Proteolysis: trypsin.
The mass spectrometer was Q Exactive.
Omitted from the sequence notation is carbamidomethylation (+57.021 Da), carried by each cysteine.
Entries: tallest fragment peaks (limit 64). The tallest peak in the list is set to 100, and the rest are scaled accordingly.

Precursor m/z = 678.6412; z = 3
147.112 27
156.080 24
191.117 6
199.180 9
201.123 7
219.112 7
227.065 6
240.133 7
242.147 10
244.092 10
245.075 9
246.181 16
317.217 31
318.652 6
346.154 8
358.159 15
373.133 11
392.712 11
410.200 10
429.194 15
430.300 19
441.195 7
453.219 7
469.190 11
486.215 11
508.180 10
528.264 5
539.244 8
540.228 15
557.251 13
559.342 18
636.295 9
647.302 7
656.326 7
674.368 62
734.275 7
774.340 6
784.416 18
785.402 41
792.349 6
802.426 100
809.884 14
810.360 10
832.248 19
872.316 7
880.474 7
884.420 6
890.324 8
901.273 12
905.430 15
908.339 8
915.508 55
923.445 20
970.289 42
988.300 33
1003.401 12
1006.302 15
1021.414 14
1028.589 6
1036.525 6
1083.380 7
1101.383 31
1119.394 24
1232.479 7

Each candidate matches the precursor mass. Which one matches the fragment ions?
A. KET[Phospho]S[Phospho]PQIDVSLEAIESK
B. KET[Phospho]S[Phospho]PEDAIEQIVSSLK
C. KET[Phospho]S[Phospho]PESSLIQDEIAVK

It is C, KET[Phospho]S[Phospho]PESSLIQDEIAVK. Looking at matched b and y ions, we get 1 for A, 2 for B and 13 for C.

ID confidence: high
Annotated peaks: 802.426 (y7+), 674.368 (y6+), 915.508 (y8+), 785.402 (y7-NH3+), 988.300 (b8-H2O+), 317.217 (y3+), 1101.383 (b9-H2O+), 147.112 (y1+), 1119.394 (b9+), 832.248 (b6+), 430.300 (y4+), 784.416 (y7-H2O+), 559.342 (y5+), 246.181 (y2+), 358.159 (int DEI), 1006.302 (b8+), 429.194 (int DEIA), 1021.414 (b9-H3PO4+), 901.273 (b7-H2O+), 373.133 (int QDE), 486.215 (int IQDE), 392.712 (y7-H2O++), 508.180 (b4-H3PO4+), 242.147 (int IQ), 244.092 (int QD), 810.360 (b14-H3PO4++), 245.075 (int DE), 908.339 (b8-H3PO4+), 1232.479 (b10+), 201.123 (int SL), 734.275 (b6-H3PO4+), 240.133 (b2-H2O+), 227.065 (int DE-H2O), 1028.589 (y9+)